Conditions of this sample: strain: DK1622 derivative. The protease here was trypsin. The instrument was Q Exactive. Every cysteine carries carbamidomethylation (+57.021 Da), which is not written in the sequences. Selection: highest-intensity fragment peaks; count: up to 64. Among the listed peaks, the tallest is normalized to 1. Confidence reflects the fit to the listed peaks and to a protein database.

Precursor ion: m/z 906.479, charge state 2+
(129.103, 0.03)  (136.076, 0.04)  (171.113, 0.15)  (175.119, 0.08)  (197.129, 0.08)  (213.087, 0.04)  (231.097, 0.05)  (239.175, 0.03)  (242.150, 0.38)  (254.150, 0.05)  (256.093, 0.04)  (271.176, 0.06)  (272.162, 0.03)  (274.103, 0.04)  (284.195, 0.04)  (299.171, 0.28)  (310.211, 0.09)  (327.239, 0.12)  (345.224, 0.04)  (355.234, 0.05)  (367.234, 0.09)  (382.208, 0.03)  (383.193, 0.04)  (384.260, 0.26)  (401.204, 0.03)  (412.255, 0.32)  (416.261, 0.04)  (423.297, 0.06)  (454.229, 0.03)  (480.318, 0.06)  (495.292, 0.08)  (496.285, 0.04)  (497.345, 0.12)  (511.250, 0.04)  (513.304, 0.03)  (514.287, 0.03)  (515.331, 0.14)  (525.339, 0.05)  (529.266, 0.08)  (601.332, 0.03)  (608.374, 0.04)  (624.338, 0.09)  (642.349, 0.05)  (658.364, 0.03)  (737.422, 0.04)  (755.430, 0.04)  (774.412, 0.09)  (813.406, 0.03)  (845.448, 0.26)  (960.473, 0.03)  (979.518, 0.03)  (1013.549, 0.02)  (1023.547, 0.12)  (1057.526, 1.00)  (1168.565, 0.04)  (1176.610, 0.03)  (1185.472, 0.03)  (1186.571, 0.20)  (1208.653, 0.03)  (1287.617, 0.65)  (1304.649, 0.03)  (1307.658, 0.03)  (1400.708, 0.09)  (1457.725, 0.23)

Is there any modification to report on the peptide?
No, nothing to report.

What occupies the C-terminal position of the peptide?
Residue: arginine (R).

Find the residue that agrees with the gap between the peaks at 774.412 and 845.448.
Gap: 71.036 | Match: alanine (A) | Residue mass: 71.037

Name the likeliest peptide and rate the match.
IGALGITEPDAGSDVAGLR
P(correct): 99%

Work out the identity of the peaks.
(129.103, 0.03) [unknown]  (136.076, 0.04) [unknown]  (171.113, 0.15) [b2]  (175.119, 0.08) [y1]  (197.129, 0.08) [unknown]  (213.087, 0.04) [PD internal]  (231.097, 0.05) [TE internal]  (239.175, 0.03) [unknown]  (242.150, 0.38) [b3]  (254.150, 0.05) [GIT-H2O internal]  (256.093, 0.04) [unknown]  (271.176, 0.06) [y2-NH3]  (272.162, 0.03) [GIT internal]  (274.103, 0.04) [unknown]  (284.195, 0.04) [LGI internal]  (299.171, 0.28) [GALG internal]  (310.211, 0.09) [unknown]  (327.239, 0.12) [a4]  (345.224, 0.04) [y3]  (355.234, 0.05) [b4]  (367.234, 0.09) [unknown]  (382.208, 0.03) [unknown]  (383.193, 0.04) [unknown]  (384.260, 0.26) [a5]  (401.204, 0.03) [GITE internal]  (412.255, 0.32) [b5]  (416.261, 0.04) [y4]  (423.297, 0.06) [unknown]  (454.229, 0.03) [unknown]  (480.318, 0.06) [unknown]  (495.292, 0.08) [unknown]  (496.285, 0.04) [unknown]  (497.345, 0.12) [a6]  (511.250, 0.04) [unknown]  (513.304, 0.03) [unknown]  (514.287, 0.03) [unknown]  (515.331, 0.14) [y5]  (525.339, 0.05) [b6]  (529.266, 0.08) [y11++]  (601.332, 0.03) [unknown]  (608.374, 0.04) [b7-H2O]  (624.338, 0.09) [unknown]  (642.349, 0.05) [unknown]  (658.364, 0.03) [unknown]  (737.422, 0.04) [b8-H2O]  (755.430, 0.04) [b8]  (774.412, 0.09) [y8]  (813.406, 0.03) [unknown]  (845.448, 0.26) [y9]  (960.473, 0.03) [y10]  (979.518, 0.03) [unknown]  (1013.549, 0.02) [unknown]  (1023.547, 0.12) [unknown]  (1057.526, 1.00) [y11]  (1168.565, 0.04) [y12-H2O]  (1176.610, 0.03) [unknown]  (1185.472, 0.03) [unknown]  (1186.571, 0.20) [y12]  (1208.653, 0.03) [unknown]  (1287.617, 0.65) [y13]  (1304.649, 0.03) [unknown]  (1307.658, 0.03) [unknown]  (1400.708, 0.09) [y14]  (1457.725, 0.23) [y15]
Probable second peptide in the scan: GPYSTMYVQQPWTVR, 2+, precursor 906.94. Ions: y5 658.364, y8 1013.549, y9 1176.610, y10 1307.658